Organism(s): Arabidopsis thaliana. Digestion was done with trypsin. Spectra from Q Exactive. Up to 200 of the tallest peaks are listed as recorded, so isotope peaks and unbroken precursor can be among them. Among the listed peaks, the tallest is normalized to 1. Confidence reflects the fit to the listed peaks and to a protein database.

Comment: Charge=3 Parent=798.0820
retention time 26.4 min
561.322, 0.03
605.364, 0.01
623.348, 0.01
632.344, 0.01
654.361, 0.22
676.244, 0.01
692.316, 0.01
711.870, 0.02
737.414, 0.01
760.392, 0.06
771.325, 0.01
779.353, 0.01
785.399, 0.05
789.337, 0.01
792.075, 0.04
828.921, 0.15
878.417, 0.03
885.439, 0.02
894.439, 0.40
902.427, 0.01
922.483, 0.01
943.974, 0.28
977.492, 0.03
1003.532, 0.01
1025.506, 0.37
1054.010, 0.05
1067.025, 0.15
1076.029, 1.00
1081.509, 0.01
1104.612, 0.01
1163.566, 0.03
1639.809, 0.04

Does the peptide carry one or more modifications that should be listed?
No, none.

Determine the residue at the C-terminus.
Arginine (R).

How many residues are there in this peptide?
20 residues.

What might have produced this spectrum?
LKTYVMSFDGETLQRYATIR (near certain, 99%)

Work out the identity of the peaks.
m/z 1076.03: y18^2
m/z 894.44: y15^2
m/z 1025.51: y17^2
m/z 943.97: y16^2
m/z 654.36: y11^2
m/z 1067.03: y18-18^2
m/z 828.92: y14^2
m/z 760.39: y19^3
m/z 785.40: y13^2
m/z 792.08: prec-18^3
m/z 1639.81: y14-17
m/z 561.32: y9^2
m/z 711.87: y12^2
m/z 885.44: b15^2
m/z 1104.61: y9-17
m/z 623.35: y5
m/z 605.36: b5